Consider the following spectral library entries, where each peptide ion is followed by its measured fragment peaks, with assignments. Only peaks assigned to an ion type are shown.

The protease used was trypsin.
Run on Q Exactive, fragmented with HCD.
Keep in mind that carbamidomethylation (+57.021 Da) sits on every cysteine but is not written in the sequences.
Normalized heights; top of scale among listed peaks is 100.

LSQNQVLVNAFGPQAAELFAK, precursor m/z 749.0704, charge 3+
```text
155.081/28 = GP internal
158.092/29 = NA-CO internal
173.129/16 = a2
185.165/25 = VL-CO internal
186.088/30 = NA internal
200.140/18 = y2-H2O
213.160/23 = VL internal
214.118/40 = VN internal
216.099/22 = SQ internal
218.150/38 = y2
226.118/67 = PQ internal
243.109/41 = QN internal
272.122/18 = AAE internal
283.139/21 = GPQ internal
285.155/24 = VNA internal
297.155/23 = PQA internal
314.170/18 = AEL internal
327.203/17 = LVN internal
342.178/22 = NQV internal
365.219/42 = y3
368.193/17 = PQAA internal
371.168/16 = QNQ internal
385.209/16 = AAEL internal
443.226/18 = b4
458.198/14 = SQNQ internal
470.233/15 = QNQV internal
478.303/30 = y4
487.766/65 = y9^2
497.237/24 = PQAAE internal
554.255/33 = b5-NH3
571.283/24 = b5
607.341/32 = y5
625.331/19 = y12^2
652.340/22 = b6-H2O
653.320/30 = b6-NH3
670.357/72 = b6
678.382/56 = y6
766.416/20 = b7-NH3
783.438/36 = b7
860.455/37 = y8-NH3
877.473/18 = y8
878.478/19 = y8 iso1
974.520/81 = y9
1031.554/100 = y10
1067.569/14 = b10
1178.620/30 = y11
```
Assignment confidence: 0.99

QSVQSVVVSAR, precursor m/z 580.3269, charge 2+
```text
84.045/44 = Q-NH3 immonium
101.072/43 = a1
158.092/13 = y1-NH3
175.119/56 = y1
188.103/15 = a2
198.087/65 = b2-H2O
199.072/13 = b2-NH3
199.144/9 = VV internal
216.099/37 = b2
228.134/14 = VQ internal
297.156/36 = b3-H2O
298.140/12 = b3-NH3
315.166/28 = b3
316.161/10 = y3-NH3
333.188/35 = y3
415.229/9 = y4-NH3
426.199/10 = b4-NH3
432.258/33 = y4
531.325/61 = y5
571.319/58 = p-H2O^2
630.392/43 = y6
717.429/100 = y7
828.453/19 = y8-NH3
845.484/93 = y8
944.551/52 = y9
1031.580/28 = y10
```
Assignment confidence: 0.99

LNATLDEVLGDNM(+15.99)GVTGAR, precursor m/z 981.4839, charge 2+
```text
175.119/29 = y1
186.087/14 = NA internal
215.139/12 = TL internal
228.135/61 = b2
299.172/29 = b3
303.178/27 = y3
330.166/17 = TLD internal
344.146/19 = DEV internal
358.163/10 = LDE internal
382.208/45 = b4-H2O
383.192/20 = b4-NH3
400.217/14 = b4
401.206/12 = ATLD internal
404.225/26 = y4
740.348/16 = b7-NH3
757.392/41 = y8-CH4SO
803.380/15 = y8-H2O
821.399/28 = y8
872.422/18 = y9-CH4SO
929.441/93 = y10-CH4SO
936.428/11 = y9
993.431/79 = y10
1042.530/100 = y11-CH4SO
1106.527/40 = y11
1141.590/37 = b11
1205.606/25 = y12
1270.632/36 = y13-CH4SO
1449.654/21 = y14
1498.749/24 = y15-CH4SO
```
Assignment confidence: 0.99